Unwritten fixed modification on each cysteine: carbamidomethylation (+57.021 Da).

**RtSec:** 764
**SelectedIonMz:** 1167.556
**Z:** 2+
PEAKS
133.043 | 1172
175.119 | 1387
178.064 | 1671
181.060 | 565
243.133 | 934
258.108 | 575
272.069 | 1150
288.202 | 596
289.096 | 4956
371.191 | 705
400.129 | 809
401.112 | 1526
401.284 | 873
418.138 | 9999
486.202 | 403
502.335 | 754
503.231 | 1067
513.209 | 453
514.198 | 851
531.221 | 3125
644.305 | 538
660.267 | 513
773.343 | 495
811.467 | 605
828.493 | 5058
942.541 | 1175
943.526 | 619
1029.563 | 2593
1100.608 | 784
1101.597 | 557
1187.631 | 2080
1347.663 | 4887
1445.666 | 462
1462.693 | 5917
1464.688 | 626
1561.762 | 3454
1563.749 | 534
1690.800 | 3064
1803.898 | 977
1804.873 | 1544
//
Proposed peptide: CQEILEVDCSASNPTQTLLR, 99%
PTMs: only the fixed ones
Explained intensity: 88%
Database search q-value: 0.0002
Measured neutral mass: 2333.097 Da
Residues the ladder does not order: C1-Q2, P14-Q16
Peak identities: 133.043 (a1), 175.119 (y1), 243.133 (internal EI), 258.108 (internal QE), 272.069 (b2-NH3), 288.202 (y2), 289.096 (b2), 371.191 (internal QEI), 400.129 (b3-H2O), 401.112 (b3-NH3), 401.284 (y3), 418.138 (b3), 502.335 (y4), 513.209 (b4-H2O), 514.198 (b4-NH3), 531.221 (b4), 644.305 (b5), 773.343 (b6), 811.467 (y7-NH3), 828.493 (y7), 942.541 (y8), 1029.563 (y9), 1100.608 (y10), 1187.631 (y11), 1347.663 (y12), 1445.666 (y13-NH3), 1462.693 (y13), 1561.762 (y14), 1690.800 (y15), 1803.898 (y16)

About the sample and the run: The protease used was trypsin. MS/MS acquired on Orbitrap Fusion Lumos.